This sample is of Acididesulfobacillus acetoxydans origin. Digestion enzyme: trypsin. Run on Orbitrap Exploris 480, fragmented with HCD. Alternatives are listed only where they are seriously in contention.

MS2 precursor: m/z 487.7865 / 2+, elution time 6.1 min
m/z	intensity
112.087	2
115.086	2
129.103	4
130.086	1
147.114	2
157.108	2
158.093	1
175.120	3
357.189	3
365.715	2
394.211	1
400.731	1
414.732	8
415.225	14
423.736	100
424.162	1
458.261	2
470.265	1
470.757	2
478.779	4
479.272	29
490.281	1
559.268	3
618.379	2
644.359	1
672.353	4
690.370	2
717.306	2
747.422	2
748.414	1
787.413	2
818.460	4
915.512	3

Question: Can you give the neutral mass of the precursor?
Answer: 973.558 Da, where the mass equals 2 times (m/z − 1.00728).

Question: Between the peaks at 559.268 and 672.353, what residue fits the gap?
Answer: gap=113.085; residue=leucine or isoleucine (L/I); residue mass=113.084

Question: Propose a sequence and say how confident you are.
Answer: RAEMALRK
ID confidence: 99%

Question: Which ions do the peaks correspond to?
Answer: 147.114 = y1 | 618.379 = y5 | 747.422 = y6 | 818.460 = y7 | 357.189 = b3 | 559.268 = b5 | 672.353 = b6 | 414.732 = b7^2+ | 129.103 = y1-18 | 130.086 = y1-17 | 400.731 = y7-18^2+ | 644.359 = a6 | 478.779 = parent-18^2+ | 479.272 = parent-17^2+ | 112.087 = R-17 immonium

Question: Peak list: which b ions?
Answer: b3, b5, b6 and b7.

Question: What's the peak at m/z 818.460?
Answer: For m/z 818.460, the assignment is y7: the last 7 residues (AEMALRK), charge 1+.